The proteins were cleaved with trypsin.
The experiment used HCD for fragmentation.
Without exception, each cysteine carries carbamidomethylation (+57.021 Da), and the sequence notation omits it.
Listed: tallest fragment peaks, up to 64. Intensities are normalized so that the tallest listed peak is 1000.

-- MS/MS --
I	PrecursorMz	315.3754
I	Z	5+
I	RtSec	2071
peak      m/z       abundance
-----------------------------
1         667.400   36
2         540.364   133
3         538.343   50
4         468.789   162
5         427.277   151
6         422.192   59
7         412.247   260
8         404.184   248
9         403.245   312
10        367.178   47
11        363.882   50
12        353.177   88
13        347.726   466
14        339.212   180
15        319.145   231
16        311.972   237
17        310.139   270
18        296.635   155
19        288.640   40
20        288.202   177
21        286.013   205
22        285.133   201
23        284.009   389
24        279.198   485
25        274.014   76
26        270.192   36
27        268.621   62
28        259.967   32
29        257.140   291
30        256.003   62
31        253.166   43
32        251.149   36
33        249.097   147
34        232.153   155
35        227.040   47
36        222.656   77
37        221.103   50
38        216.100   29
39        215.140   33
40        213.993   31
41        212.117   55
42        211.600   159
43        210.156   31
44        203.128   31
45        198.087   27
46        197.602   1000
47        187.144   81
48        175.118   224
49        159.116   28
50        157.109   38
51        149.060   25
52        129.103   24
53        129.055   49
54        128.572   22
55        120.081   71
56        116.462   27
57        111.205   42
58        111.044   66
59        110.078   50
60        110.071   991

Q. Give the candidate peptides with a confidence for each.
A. HFHNTLEHLRLR [high, 99%]

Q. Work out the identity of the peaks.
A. immonium H (110.07), immonium F (120.08), y1-18 (157.11), y1 (175.12), int TL-28 (187.14), b3^2 (211.60), int TL (215.14), y3^2 (222.66), y5^3 (232.15), int HL (251.15), a2 (257.14), b4^2 (268.62), y2-18 (270.19), y4^2 (279.20), b2 (285.13), y2 (288.20), b5-18^2 (310.14), prec-17^5 (311.97), b5^2 (319.15), y5-17^2 (339.21), y5^2 (347.73), b6-17^2 (367.18), y6-18^2 (403.25), b3-18 (404.18), y6^2 (412.25), b3 (422.19), y3-17 (427.28), y7^2 (468.79), y4-17 (540.36)

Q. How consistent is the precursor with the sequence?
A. Theoretical m/z 315.3759; mass error -1.7 ppm.

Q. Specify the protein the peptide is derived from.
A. Vacuolar protein sorting-associated protein 35 (VPS35, Q96QK1), residues 769 to 780.

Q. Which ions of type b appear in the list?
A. b2, b3, b4 and b5.

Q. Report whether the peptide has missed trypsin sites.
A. Number missed: 1, directly after R10.